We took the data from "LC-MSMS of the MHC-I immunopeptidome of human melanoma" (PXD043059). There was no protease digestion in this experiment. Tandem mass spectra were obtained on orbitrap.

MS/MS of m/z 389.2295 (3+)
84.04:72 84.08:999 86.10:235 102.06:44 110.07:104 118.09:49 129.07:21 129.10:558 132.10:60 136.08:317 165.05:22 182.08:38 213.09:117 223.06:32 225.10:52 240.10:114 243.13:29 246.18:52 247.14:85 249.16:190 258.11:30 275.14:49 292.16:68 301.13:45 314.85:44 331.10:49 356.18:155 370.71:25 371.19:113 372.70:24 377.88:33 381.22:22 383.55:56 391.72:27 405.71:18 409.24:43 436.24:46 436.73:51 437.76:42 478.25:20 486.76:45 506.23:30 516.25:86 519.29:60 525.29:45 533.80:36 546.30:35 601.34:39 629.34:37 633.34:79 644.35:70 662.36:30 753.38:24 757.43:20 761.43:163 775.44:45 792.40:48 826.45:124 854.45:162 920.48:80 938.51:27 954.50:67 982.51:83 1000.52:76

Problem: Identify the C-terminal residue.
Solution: V = valine.

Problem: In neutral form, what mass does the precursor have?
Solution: It is 1164.667 Da, since (m/z − 1.00728) × 3 gives that value.

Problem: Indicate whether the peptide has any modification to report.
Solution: The answer is no.

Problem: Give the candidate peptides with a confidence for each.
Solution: KYIKSHYKV (99%)

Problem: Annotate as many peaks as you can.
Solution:
84.08	imm. K-NH3
136.08	imm. Y
86.10	imm. L/I
761.43	y6+
110.07	imm. H
516.25	int. KSHY
920.48	b7+
633.34	y5+
292.16	b2+
519.29	y8++
383.55	precursor-NH3+++
246.18	y2+
275.14	b2-NH3+
118.09	y1+
409.24	y3+
437.76	y7++
546.30	y4+
370.71	b6-NH3++
372.70	y6-NH3++
381.22	y6++
757.43	b6+

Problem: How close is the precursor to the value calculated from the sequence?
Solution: Compared with the calculated m/z (389.2291), the error amounts to +1.0 ppm.